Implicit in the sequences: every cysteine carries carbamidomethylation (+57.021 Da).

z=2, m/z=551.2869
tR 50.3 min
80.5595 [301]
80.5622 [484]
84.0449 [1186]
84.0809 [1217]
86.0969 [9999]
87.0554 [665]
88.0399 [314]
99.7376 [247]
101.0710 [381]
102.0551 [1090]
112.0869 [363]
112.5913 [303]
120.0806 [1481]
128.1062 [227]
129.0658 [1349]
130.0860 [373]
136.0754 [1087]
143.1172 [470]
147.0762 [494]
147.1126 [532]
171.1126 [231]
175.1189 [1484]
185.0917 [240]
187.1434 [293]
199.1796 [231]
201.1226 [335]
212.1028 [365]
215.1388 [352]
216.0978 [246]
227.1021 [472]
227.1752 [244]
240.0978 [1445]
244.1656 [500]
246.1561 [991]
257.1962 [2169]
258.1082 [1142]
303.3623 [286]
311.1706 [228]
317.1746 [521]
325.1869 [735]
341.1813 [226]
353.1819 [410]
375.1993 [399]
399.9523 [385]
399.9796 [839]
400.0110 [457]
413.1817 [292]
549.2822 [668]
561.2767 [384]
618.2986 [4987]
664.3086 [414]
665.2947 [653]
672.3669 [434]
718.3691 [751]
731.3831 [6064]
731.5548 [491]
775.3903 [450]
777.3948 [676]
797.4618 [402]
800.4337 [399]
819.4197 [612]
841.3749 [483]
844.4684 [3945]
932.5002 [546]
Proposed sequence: EQILGWEAR
P(correct): 99%
PTMs: none
Mass error: -2.0 ppm
Explained intensity: 59%
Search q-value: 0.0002
From protein: Mannosyl-oligosaccharide glucosidase (A0A3Q0KDF2)
Protein's organism: Schistosoma mansoni
Observed mass: 1100.559 Da
Order not fixed by the main ion series: E1-Q2
Peak identities: y1 = 175.1189, y2 = 246.1561, y3 = 375.1993, y4 = 561.2767, y5 = 618.2986, y6 = 731.3831, y7 = 844.4684, b2 = 258.1082, b2-H2O = 240.0978, b3-H2O = 353.1819, a1 = 102.0551, internal LG-CO = 143.1172, internal LG = 171.1126, internal IL-CO = 199.1796, internal IL = 227.1752, Imm-E-H2O = 84.0449, Imm-L/I = 86.0969, Imm-Q = 101.0710, Imm-R-NH3 = 112.0869

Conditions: The sample was sourced from Schistosoma mansoni. Experimental condition: material: esophageal fragment of adult worm; time: adult, 45 days after mouse infection. Proteins were subjected to digestion with trypsin. MS/MS acquired on Q Exactive HF.